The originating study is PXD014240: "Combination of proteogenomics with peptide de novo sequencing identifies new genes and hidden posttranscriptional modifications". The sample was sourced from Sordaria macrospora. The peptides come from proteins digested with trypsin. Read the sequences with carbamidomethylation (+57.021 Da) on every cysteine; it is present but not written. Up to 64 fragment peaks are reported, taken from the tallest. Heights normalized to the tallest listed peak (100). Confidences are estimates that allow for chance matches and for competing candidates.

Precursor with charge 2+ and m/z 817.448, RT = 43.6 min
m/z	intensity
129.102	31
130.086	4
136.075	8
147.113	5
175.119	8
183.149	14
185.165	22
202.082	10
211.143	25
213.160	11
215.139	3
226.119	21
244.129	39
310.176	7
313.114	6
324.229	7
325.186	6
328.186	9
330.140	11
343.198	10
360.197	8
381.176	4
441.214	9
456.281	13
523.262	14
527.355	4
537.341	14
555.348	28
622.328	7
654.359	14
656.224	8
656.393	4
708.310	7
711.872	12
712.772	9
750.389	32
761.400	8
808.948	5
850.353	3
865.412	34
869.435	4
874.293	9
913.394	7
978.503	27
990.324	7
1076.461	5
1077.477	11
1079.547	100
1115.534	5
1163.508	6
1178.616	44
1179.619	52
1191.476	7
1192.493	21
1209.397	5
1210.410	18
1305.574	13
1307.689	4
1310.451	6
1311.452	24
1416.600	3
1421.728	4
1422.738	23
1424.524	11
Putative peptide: IVDKVTLDQVYGGAR [99%]
Formula: C72H120N20O23; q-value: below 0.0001; Observed mass: 1632.881 Da; Order taken from the database: I1-V2, G12-A14
Fragment annotation: 136.075: immonium Y | 175.119: y1 | 185.165: a2 | 213.160: b2 | 215.139: internal TL | 244.129: internal DK | 310.176: b3-H2O | 328.186: b3 | 343.198: internal VDK | 360.197: y4 | 456.281: b4 | 523.262: y5 | 527.355: a5 | 537.341: b5-H2O | 555.348: b5 | 622.328: y6 | 656.393: b6 | 750.389: y7 | 865.412: y8 | 978.503: y9 | 1079.547: y10 | 1178.616: y11 | 1179.619: y11 iso1 | 1421.728: y13